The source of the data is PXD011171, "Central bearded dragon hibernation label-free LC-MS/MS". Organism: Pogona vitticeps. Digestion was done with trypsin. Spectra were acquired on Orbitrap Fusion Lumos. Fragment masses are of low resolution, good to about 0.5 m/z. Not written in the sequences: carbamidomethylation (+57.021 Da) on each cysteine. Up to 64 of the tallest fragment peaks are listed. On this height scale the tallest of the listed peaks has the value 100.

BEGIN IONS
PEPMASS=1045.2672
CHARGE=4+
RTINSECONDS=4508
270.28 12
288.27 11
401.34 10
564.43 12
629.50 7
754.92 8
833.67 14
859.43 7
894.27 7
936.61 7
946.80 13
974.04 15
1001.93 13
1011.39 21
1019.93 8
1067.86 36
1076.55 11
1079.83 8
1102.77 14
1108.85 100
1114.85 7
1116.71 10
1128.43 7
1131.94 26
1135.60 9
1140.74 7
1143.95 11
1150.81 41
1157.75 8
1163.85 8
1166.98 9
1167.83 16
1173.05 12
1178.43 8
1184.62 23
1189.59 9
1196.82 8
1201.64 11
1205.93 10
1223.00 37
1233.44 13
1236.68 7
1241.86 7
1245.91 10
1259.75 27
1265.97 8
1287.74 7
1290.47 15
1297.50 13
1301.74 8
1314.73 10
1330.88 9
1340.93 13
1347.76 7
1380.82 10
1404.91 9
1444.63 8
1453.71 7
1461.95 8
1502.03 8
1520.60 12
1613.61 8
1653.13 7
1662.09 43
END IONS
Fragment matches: 564.43 [y5], 833.67 [y8], 1347.76 [y13], 946.80 [y17^2+], 1067.86 [y19^2+], 1131.94 [y20^2+], 754.92 [y20^3+], 1290.47 [y23^2+], 1340.93 [y24^2+], 894.27 [y24^3+], 1520.60 [y27^2+], 1613.61 [y28^2+], 1662.09 [y29^2+], 1150.81 [y30^3+], 288.27 [b3], 401.34 [b4], 629.50 [b6], 1079.83 [b19^2+], 1143.95 [b20^2+], 859.43 [b22^3+], 1205.93 [b32^3+], 1453.71 [y26-H2O^2+], 270.28 [b3-H2O], 936.61 [b9-NH3], 1236.68 [b11-H2O], 1011.39 [y18^2+ or b26^3+]
Candidates, best first:
#1 SSLLLDVKPWDDETDMAKLEECVRSIQADGLVWGSSK	99%
Molecular formula: C181H289N47O62S2
Intensity explained: 42%
Bond coverage: 17 of 36
Source protein: Elongation factor 1-beta (EEF1B2, A0A6J0SJ64)
Position in protein: 139-175
Order not shown by the fragments: S1-L3, L5-D6, D11-E13, D15-A17, E21-C22, V23-R24, S25-D29, G30-V32, W33-K37